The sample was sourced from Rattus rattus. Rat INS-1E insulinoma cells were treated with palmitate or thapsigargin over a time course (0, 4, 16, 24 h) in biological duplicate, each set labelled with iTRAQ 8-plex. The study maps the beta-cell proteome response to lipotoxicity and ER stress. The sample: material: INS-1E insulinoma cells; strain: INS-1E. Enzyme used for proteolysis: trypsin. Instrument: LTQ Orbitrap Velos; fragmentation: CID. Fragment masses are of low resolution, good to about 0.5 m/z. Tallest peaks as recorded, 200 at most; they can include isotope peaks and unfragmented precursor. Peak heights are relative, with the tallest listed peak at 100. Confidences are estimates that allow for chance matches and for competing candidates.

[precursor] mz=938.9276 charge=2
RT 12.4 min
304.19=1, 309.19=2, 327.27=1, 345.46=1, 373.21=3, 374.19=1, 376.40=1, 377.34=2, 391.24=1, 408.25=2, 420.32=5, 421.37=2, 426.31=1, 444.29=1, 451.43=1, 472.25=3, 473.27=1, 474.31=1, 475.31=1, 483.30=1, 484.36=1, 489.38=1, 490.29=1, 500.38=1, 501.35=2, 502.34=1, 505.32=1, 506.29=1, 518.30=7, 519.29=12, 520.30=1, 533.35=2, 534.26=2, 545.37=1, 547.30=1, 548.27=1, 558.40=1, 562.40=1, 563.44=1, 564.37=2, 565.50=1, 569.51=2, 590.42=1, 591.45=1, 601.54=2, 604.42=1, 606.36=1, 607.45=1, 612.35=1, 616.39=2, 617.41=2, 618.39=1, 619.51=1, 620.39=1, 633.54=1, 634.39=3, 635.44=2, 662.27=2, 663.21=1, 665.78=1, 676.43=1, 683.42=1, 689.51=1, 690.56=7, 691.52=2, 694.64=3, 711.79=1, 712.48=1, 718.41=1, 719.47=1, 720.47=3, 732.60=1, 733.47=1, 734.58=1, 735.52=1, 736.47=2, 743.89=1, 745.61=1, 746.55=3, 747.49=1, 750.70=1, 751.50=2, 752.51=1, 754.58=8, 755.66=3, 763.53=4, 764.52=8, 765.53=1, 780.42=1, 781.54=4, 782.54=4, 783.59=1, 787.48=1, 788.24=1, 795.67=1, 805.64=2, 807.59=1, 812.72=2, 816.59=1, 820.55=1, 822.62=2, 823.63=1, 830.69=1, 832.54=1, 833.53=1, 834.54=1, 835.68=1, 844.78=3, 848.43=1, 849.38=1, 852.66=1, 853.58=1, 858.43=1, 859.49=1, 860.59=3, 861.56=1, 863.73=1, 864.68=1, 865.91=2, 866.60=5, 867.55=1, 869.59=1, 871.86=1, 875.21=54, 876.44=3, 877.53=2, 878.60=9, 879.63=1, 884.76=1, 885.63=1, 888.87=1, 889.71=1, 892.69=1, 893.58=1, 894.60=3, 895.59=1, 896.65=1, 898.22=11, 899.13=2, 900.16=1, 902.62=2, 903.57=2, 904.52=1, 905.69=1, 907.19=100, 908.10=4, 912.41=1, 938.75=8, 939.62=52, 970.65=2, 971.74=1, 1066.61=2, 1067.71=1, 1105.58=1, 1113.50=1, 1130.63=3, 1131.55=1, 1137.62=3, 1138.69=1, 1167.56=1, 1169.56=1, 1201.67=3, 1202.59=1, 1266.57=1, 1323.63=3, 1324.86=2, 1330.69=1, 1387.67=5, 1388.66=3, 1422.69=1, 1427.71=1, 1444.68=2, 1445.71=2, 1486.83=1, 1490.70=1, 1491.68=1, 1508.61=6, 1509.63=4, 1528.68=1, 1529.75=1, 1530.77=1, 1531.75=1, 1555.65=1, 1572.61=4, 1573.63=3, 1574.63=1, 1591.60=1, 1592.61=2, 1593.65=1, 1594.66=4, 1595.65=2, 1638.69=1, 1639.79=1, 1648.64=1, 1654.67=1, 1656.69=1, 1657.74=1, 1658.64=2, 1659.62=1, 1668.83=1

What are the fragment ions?
mz,ion
373.21,b3-H2O+
374.19,b3-H2O+ isotope
472.25,b4-H2O+
473.27,b4-H2O+ isotope
519.29,a5+
601.54,y7++
694.64,y9++
754.58,y3+
755.66,y3+ isotope
907.19,b8+
908.10,b8+ isotope
1130.63,y6+
1131.55,y6+ isotope
1201.67,y7+
1202.59,y7+ isotope
1387.67,y9+
1388.66,y9+ isotope

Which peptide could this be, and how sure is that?
(+42.01)-M(+15.99)NSVGEAC(+57.02)TDM(+15.99)K(+304.21)R
Posterior probability: 99%
Alternatives: none close

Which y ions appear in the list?
y3, y6, y7 and y9.

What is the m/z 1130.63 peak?
m/z 1130.63, ion y6+, the last 6 residues (CTDMKR), charge 1+.